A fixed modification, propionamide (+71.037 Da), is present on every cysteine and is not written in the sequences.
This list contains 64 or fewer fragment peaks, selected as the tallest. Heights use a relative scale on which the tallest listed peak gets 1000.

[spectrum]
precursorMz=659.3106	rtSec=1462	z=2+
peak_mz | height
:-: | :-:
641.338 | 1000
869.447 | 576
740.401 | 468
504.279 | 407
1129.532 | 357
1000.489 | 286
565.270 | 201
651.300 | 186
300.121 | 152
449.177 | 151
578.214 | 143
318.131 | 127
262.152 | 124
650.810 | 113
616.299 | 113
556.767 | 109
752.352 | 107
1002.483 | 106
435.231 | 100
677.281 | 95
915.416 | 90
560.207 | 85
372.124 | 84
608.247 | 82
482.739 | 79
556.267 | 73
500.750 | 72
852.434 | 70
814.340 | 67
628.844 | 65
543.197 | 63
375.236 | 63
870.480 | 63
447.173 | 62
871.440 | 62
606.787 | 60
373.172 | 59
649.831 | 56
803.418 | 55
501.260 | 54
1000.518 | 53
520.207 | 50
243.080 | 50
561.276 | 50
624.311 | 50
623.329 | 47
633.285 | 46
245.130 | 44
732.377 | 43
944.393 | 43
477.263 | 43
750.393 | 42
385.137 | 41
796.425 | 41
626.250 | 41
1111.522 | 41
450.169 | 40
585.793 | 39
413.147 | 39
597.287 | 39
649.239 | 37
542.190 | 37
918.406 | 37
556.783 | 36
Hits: {"STEMEVHELSR": 0.99}
Modified residues: none
Monoisotopic mass: 1316.6031 Da
Matched intensity: 65%
Cleavages seen: 8 of 10
Source protein: Phosphatase and actin regulator 1 (PHACTR1, Q9C0D0)
Position in protein: 562-572
Organism: Homo sapiens
Assigned peaks: 262.152 = y2; 300.121 = b3-H2O; 318.131 = b3; 375.236 = y3; 435.231 = y7^2; 449.177 = b4; 500.750 = y8^2; 504.279 = y4; 556.267 = y9-H2O^2; 560.207 = b5-H2O; 565.270 = y9^2; 578.214 = b5; 606.787 = y10-H2O^2; 623.329 = y5-H2O; 624.311 = y5-NH3; 641.338 = y5; 677.281 = b6; 740.401 = y6; 814.340 = b7; 869.447 = y7; 1000.489 = y8; 1111.522 = y9-H2O; 1129.532 = y9

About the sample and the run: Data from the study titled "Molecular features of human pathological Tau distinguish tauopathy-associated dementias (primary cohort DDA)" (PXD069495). Origin (species): Homo sapiens. enzyme=trypsin. The mass spectrometer used for acquisition was timsTOF Pro.